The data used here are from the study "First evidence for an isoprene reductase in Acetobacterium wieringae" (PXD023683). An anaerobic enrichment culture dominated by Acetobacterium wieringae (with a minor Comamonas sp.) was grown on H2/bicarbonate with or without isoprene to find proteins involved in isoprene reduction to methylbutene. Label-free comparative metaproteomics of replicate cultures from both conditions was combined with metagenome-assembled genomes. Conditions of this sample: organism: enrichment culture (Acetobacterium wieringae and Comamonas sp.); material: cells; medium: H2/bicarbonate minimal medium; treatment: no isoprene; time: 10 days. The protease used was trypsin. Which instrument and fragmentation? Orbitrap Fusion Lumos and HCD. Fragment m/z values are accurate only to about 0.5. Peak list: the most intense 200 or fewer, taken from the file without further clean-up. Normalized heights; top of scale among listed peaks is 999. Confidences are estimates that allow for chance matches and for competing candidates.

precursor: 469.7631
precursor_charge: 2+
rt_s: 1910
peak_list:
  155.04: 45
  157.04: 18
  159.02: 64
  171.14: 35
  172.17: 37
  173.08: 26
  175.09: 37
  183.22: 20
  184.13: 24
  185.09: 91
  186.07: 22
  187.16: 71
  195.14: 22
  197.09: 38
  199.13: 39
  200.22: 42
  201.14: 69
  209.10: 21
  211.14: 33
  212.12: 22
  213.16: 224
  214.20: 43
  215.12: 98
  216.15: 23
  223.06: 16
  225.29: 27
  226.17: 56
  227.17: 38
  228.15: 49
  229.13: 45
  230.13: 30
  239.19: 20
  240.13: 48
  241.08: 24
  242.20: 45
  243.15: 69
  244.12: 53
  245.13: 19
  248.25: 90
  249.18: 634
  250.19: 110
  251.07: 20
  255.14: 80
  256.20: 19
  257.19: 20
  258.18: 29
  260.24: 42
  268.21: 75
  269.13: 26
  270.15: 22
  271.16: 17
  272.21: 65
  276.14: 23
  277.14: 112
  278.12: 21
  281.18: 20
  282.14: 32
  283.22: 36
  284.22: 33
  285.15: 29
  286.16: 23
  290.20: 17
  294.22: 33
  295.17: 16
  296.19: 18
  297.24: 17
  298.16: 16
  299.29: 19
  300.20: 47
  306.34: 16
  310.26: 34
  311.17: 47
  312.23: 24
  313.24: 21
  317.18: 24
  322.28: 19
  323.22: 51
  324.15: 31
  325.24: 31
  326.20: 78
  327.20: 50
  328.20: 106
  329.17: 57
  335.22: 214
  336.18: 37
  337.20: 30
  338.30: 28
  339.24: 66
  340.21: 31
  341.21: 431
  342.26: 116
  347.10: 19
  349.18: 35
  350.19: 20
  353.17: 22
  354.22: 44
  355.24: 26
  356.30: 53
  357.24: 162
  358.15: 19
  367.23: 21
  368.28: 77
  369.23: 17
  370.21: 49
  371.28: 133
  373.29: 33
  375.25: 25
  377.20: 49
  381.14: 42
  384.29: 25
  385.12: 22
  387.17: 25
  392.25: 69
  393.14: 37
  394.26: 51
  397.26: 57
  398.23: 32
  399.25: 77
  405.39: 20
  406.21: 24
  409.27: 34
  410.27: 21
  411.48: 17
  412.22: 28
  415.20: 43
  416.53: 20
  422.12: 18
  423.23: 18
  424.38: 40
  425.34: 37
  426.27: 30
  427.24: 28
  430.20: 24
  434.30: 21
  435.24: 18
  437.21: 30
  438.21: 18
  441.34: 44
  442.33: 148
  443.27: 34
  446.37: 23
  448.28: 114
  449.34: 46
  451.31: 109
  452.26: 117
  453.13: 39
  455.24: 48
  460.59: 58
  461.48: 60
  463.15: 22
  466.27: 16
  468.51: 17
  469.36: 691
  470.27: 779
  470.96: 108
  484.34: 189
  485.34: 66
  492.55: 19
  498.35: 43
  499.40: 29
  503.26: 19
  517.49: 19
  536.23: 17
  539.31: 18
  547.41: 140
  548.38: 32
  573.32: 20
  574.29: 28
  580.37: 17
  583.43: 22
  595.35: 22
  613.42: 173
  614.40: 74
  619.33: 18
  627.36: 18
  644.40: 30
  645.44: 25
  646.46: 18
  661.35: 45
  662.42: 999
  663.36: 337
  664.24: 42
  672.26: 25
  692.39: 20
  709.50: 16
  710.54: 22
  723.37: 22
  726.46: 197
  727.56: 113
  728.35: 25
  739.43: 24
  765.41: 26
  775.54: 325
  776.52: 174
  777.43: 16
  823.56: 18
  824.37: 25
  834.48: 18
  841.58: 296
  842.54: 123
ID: YLDVLSTK 98%
Modified residues: none; Molecular formula: C43H71N9O14; Share of listed intensity explained: 25%; Backbone bonds with an ion: 6 of 7; Precursor neutral mass: 937.512 Da; Order taken from the database: T7-K8
Fragment annotation:
y2 248.25
a2 249.18
b2 277.14
y3 335.22
b3 392.25
y4 448.28
y4 isotope 449.34
y5 547.41
y5 isotope 548.38
y6 662.42
y6 isotope 663.36
y7 775.54
y7 isotope 776.52